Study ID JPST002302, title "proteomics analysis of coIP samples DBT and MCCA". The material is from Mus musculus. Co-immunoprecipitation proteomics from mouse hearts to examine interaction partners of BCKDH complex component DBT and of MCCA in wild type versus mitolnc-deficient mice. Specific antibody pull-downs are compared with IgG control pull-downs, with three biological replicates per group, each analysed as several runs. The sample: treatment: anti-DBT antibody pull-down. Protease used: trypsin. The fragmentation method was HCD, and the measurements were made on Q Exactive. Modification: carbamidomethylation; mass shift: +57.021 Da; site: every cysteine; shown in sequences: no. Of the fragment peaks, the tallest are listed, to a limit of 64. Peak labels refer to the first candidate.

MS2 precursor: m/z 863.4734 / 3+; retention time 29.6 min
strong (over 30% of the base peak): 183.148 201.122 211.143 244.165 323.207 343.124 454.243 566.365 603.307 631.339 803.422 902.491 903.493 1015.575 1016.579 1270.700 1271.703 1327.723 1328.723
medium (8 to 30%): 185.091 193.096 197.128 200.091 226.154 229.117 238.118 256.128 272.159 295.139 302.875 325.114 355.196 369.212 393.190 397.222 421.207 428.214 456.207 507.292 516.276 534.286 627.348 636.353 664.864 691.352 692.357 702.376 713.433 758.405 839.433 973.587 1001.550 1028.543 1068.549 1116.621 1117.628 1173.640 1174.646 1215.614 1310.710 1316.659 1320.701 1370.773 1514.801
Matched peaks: nothing assigned
Interpretation: no peptide assigned
Precursor neutral mass: 2587.398 Da